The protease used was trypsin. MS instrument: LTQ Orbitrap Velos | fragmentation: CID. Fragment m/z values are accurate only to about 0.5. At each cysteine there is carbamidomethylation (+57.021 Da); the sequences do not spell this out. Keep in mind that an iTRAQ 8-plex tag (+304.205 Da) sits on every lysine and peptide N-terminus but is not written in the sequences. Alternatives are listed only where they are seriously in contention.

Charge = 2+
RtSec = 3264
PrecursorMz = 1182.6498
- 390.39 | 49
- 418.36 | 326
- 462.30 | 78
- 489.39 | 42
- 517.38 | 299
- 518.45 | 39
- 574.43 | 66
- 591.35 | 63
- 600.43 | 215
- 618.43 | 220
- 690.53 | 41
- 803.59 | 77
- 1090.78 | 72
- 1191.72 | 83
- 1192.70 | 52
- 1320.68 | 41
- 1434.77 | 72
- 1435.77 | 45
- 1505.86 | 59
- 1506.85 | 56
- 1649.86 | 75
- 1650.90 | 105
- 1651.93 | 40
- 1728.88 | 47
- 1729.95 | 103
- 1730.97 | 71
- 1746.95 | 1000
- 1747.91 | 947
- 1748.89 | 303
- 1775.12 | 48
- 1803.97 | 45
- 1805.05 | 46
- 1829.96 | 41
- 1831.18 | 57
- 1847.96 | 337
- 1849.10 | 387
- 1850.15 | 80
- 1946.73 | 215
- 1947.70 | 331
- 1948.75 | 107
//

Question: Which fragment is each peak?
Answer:
y4: 462.30
y5: 591.35
y6: 690.53
y7: 803.59
y10: 1090.78
y11: 1191.72
y12: 1320.68
y13: 1434.77
y14: 1505.86
y16: 1649.86
y17: 1746.95
y18: 1847.96
b1: 418.36
b2: 517.38
b3: 618.43
y5-NH3: 574.43
y17-H2O: 1728.88
y17-NH3: 1729.95
y18-H2O: 1829.96
b3-H2O: 600.43
a1: 390.39
a2: 489.39
b2 iso1: 518.45
y11 iso1: 1192.70
y13 iso1: 1435.77
y14 iso1: 1506.85
y17-NH3 iso1: 1730.97
y17 iso1: 1747.91
y18 iso1: 1849.10

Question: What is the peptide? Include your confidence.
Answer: LVTPGSANETSSILVESVTR (0.99)

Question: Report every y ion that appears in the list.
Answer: y4, y5, y6, y7, y10, y11, y12, y13, y14, y16, y17 and y18.

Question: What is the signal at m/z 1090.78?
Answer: The ion observed at m/z 1090.78 is y10. It represents the last 10 residues (SSILVESVTR), charge 1+.

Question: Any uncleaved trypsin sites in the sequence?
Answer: No missed cleavages.

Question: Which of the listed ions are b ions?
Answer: b1, b2 and b3.